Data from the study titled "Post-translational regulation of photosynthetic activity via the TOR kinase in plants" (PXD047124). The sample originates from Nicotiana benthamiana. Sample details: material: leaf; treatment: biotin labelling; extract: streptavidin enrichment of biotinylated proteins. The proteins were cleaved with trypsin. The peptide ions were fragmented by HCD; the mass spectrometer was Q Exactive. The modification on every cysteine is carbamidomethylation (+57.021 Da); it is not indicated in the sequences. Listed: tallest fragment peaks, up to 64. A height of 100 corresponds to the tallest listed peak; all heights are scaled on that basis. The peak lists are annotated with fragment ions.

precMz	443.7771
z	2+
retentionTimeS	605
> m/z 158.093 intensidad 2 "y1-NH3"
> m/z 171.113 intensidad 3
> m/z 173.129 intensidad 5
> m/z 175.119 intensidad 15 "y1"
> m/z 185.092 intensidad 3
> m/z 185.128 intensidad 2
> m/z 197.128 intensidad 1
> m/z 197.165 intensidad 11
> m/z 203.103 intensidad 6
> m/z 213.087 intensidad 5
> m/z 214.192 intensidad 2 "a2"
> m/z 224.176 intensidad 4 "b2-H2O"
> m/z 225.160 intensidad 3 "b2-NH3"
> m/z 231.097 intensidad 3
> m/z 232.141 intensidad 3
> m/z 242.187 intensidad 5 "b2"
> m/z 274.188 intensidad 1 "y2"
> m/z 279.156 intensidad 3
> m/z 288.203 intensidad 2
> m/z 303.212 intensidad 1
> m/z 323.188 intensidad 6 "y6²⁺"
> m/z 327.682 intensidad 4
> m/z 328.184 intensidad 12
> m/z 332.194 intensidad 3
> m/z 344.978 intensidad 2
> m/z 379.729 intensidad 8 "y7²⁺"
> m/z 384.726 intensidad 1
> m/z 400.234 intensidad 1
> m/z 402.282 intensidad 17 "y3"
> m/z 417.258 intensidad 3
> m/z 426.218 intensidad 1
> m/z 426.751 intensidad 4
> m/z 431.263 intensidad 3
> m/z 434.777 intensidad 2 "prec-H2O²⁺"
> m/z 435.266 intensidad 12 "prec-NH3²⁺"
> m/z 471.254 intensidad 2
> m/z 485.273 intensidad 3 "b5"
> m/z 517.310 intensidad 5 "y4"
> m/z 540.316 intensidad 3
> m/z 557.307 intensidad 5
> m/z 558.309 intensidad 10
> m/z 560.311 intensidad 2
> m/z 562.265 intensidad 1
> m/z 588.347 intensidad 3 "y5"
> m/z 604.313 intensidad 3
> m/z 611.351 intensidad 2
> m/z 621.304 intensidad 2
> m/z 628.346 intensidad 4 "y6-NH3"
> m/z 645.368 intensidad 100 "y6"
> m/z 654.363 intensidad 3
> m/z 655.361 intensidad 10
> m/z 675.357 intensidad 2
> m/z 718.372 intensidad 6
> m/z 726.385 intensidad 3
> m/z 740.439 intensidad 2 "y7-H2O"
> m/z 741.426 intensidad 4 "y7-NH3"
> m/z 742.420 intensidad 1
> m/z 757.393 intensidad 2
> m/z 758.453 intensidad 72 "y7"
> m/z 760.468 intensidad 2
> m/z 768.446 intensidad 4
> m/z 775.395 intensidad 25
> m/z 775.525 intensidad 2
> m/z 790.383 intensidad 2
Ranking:
1. KLGADKVR (0.99)
Modified residues: none | Formula: C38H71N13O11 | Theoretical neutral mass: 885.5396 Da | Matched intensity: 61% | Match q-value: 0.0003
Looks chimeric with: IGGTEVGQK (2+, m/z 444.74): 171.11 b2 | 332.19 y3 | 431.26 y4 | 718.37 y7 | 775.40 y8